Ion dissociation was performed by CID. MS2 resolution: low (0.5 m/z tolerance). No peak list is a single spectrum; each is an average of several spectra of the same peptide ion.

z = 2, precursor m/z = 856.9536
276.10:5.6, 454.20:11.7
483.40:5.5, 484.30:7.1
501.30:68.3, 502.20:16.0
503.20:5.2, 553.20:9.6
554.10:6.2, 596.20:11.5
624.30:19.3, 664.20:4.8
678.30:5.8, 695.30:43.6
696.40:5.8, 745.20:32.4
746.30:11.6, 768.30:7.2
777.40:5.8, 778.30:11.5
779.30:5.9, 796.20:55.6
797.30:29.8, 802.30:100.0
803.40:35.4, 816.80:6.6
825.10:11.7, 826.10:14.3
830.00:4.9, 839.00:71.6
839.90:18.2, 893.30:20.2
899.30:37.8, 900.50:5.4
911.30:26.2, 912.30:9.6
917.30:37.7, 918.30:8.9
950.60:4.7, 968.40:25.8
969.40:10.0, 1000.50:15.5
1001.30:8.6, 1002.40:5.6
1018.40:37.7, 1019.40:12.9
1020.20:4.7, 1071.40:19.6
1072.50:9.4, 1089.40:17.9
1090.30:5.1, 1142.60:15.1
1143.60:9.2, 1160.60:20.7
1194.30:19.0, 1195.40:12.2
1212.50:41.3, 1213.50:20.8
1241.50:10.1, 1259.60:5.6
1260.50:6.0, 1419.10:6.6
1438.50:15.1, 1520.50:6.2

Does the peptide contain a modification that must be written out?
The answer is yes: oxidation on M13.

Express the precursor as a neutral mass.
It comes to 1711.893 Da, via (m/z − 1.00728) × 2.

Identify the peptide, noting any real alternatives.
- GAILVVAATDGPM(+15.99)PQTR (0.99)

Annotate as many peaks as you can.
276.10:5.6 y2, 454.20:11.7 b5
483.40:5.5 none, 484.30:7.1 none
501.30:68.3 y4, 502.20:16.0 y4 13C
503.20:5.2 none, 553.20:9.6 b6
554.10:6.2 none, 596.20:11.5 none
624.30:19.3 b7, 664.20:4.8 none
678.30:5.8 b8-NH3, 695.30:43.6 b8
696.40:5.8 b8 13C, 745.20:32.4 y6
746.30:11.6 y6 13C, 768.30:7.2 a9
777.40:5.8 none, 778.30:11.5 b9-H2O
779.30:5.9 b9-H2O 13C, 796.20:55.6 none
797.30:29.8 none, 802.30:100.0 y7
803.40:35.4 y7 13C, 816.80:6.6 none
825.10:11.7 none, 826.10:14.3 none
830.00:4.9 none, 839.00:71.6 none
839.90:18.2 none, 893.30:20.2 none
899.30:37.8 none, 900.50:5.4 none
911.30:26.2 b10, 912.30:9.6 b10 13C
917.30:37.7 y8, 918.30:8.9 y8 13C
950.60:4.7 none, 968.40:25.8 b11
969.40:10.0 b11 13C, 1000.50:15.5 none
1001.30:8.6 none, 1002.40:5.6 none
1018.40:37.7 y9, 1019.40:12.9 y9 13C
1020.20:4.7 none, 1071.40:19.6 y10-H2O
1072.50:9.4 y10-H2O 13C, 1089.40:17.9 y10
1090.30:5.1 y10 13C, 1142.60:15.1 none
1143.60:9.2 none, 1160.60:20.7 y11
1194.30:19.0 none, 1195.40:12.2 none
1212.50:41.3 b13, 1213.50:20.8 b13 13C
1241.50:10.1 y12-H2O, 1259.60:5.6 y12
1260.50:6.0 none, 1419.10:6.6 none
1438.50:15.1 none, 1520.50:6.2 none

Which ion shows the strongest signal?
m/z 802.30 is y7: the last 7 residues (GPMPQTR), charge 1+.

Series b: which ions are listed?
b5, b6, b7, b8, b10, b11 and b13.

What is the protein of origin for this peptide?
Elongation factor Tu 2 (tufB, P0CE48), residues 101 to 117; it is shared, with other genes numbering 1.

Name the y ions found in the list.
y2, y4, y6, y7, y8, y9, y10, y11 and y12.